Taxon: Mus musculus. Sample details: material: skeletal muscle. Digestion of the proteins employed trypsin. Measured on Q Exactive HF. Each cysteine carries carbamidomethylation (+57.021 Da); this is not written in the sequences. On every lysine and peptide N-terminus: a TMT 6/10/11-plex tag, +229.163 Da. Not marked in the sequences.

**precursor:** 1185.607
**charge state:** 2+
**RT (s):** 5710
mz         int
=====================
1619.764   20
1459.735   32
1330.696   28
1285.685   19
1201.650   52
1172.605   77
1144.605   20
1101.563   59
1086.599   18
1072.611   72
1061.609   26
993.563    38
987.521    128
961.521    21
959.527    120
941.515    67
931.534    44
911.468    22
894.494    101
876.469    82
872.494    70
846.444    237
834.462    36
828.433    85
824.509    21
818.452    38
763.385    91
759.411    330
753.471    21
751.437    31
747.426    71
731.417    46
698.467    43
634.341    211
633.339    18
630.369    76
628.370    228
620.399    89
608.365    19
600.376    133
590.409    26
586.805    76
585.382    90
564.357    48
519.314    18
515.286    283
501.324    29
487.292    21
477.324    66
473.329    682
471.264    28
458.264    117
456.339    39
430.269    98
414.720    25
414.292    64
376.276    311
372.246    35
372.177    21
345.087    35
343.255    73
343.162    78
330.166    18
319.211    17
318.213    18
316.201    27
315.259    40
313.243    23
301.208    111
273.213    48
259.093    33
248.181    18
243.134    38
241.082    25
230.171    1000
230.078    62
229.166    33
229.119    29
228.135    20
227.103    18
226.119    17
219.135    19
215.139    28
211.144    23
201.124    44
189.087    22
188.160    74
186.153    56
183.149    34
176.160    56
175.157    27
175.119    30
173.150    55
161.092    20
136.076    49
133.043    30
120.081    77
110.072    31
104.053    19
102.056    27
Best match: PMGIMSILEEECMFPK
Match confidence: confident
Alternatives: none close
Modifications: only the fixed ones
Elemental formula: C99[13C]8H174N20[15N]2O29S4
Intensity explained: 60%
Bonds covered: 14 of 15
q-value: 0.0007
Measured neutral mass: 2369.199 Da
Order not shown by the fragments: P1-M2
Peak annotations: 102.056 immonium E, 104.053 immonium M, 120.081 immonium F, 133.043 immonium C(cam), 201.124 int SI, 215.139 int LE-CO, 230.171 whole tag, 241.082 int EE-H2O, 243.134 int LE, 259.093 int EE, 372.177 int LEE, 376.276 y1, 430.269 a2, 458.264 b2, 473.329 y2, 487.292 a3, 515.286 b3, 600.376 a4, 620.399 y3, 628.370 b4, 731.417 a5, 751.437 y4, 759.411 b5, 818.452 a6, 828.433 b6-H2O, 846.444 b6, 911.468 y5, 931.534 a7, 941.515 b7-H2O, 959.527 b7, 1072.611 b8, 1201.650 b9, 1330.696 b10, 1459.735 b11, 1619.764 b12